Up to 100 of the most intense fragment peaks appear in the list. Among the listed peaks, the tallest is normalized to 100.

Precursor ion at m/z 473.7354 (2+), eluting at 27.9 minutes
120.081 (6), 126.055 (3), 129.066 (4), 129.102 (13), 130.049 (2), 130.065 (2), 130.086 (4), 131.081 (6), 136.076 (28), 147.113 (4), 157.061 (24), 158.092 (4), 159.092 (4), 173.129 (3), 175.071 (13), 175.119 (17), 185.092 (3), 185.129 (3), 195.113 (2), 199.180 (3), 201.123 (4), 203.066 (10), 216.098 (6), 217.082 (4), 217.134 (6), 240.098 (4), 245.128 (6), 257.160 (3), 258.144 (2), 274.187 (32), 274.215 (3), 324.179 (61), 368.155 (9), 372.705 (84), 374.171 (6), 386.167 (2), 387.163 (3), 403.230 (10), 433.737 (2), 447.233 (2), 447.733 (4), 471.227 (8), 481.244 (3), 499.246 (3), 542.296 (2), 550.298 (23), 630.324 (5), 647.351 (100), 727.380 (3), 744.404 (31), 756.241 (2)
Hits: {"SDPPFEVR": "confident"}
Modified residues: none; Chemical formula: C42H63N11O14; Share of listed intensity explained: 73%; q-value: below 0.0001; Protein: Pyruvate dehydrogenase E1 component subunit alpha, somatic form, mitochondrial (Pdha1, P35486); Location: 371-378; Species: Mus musculus; Precursor neutral mass: 945.456 Da; Order taken from the database: S1-D2
Assignments:
m/z 120.081: immonium F
m/z 158.092: y1-NH3
m/z 175.071: a2
m/z 175.119: y1
m/z 195.113: internal PP
m/z 203.066: b2
m/z 217.134: internal PF-CO
m/z 245.128: internal PF
m/z 257.160: y2-NH3
m/z 274.187: y2
m/z 324.179: y5++
m/z 372.705: y6++
m/z 374.171: internal PFE
m/z 403.230: y3
m/z 471.227: internal PPFE
m/z 550.298: y4
m/z 630.324: y5-NH3
m/z 647.351: y5
m/z 727.380: y6-NH3
m/z 744.404: y6

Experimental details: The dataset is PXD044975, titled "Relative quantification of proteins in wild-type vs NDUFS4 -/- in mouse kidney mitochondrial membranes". In terms of species, the sample is from Mus musculus. Kidney mitochondrial membranes (20 µg) digested with trypsin in 0.5% deoxycholate for 48 h; deoxycholate removed by ethyl acetate extraction; nano C18 reverse-phase LC, 84 min gradient; Q Exactive Plus, HCD top-10 DDA, label-free. Peptides were generated by digestion with trypsin. Fragmentation = HCD.